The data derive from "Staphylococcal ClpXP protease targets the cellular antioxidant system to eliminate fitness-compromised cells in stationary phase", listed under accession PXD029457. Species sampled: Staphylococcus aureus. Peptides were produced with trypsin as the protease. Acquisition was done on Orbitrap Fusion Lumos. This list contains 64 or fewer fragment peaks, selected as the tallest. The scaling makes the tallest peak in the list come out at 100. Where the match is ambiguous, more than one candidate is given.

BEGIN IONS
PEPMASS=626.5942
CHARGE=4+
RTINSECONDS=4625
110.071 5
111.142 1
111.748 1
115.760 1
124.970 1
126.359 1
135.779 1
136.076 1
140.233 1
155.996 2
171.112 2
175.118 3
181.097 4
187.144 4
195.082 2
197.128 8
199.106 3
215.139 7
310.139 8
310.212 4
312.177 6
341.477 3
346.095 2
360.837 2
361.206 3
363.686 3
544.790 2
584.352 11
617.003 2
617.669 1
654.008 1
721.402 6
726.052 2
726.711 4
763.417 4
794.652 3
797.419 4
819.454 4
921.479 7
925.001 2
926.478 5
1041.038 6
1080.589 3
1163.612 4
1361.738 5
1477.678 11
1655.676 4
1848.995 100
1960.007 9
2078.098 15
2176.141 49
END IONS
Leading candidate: LTIPTEPNLYK[Butyryl]ELAEHPNVVR
Confidence in the match: fair
Precursor neutral mass: 2502.348 Da
Ions assigned:
175.118	y1
584.352	y5
721.402	y6
361.206	y6^2
921.479	y8
1163.612	y10
1361.738	y11
819.454	y13^2
1848.995	y15
925.001	y15^2
617.003	y15^3
2176.141	y18
726.052	y18^3
544.790	y18^4
797.419	y20^3
215.139	b2
1960.007	y16-H2O
197.128	b2-H2O
310.212	b3-H2O
187.144	a2
171.112	int PT-CO
181.097	int PT-H2O
199.106	int PT
110.071	H immonium
136.076	Y immonium